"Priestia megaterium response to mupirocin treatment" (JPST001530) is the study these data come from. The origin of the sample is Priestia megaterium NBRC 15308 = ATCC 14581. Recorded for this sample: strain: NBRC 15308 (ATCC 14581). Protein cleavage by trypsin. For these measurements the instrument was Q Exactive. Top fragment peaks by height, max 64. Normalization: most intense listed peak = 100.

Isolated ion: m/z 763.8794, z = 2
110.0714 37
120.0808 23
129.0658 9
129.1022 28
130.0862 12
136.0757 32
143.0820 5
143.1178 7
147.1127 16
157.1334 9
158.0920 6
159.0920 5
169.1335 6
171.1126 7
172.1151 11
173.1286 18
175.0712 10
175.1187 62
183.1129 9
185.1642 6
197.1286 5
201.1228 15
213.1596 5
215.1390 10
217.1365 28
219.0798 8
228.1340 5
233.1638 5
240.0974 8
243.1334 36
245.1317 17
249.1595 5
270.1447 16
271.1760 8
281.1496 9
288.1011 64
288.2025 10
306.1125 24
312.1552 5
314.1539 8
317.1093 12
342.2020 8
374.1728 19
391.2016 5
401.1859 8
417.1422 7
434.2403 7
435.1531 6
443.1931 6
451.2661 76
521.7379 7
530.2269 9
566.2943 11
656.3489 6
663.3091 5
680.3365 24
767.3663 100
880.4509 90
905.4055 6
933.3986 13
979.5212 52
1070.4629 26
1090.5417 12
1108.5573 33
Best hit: SSMLEVLSNDYIR
Assignment confidence: 99%
Modified residues: none
Formula: C65H107N17O23S
Calculated mass: 1525.7446 Da
Precursor mass error: -0.3 ppm
Share of listed intensity explained: 71%
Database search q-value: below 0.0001
From protein: Binding--dependent transport system inner membrane component family protein (BG04_2997, A0A0B6ARR5)
Position in protein: 193-205
Precursor neutral mass: 1525.744 Da
Matched peaks:
767.3663  y6
880.4509  y7
451.2661  y3
288.1011  b3-H2O
175.1187  y1
979.5212  y8
243.1334  internal-LE
1108.5573  y9
136.0757  Y immonium
217.1365  internal-ML-CO
680.3365  y5
306.1125  b3
374.1728  internal-MLE
173.1286  internal-LS-CO
245.1317  internal-ML
201.1228  internal-LS
317.1093  internal-SND
566.2943  y4
215.1390  internal-LE-CO
175.0712  b2
288.2025  y2
183.1129  internal-LS-H2O
530.2269  b5-H2O
401.1859  b4-H2O
271.1760  y2-NH3
342.2020  internal-LEV
219.0798  internal-SM
434.2403  y3-NH3
158.0920  y1-NH3
185.1642  internal-VL-CO
663.3091  y5-NH3
213.1596  internal-VL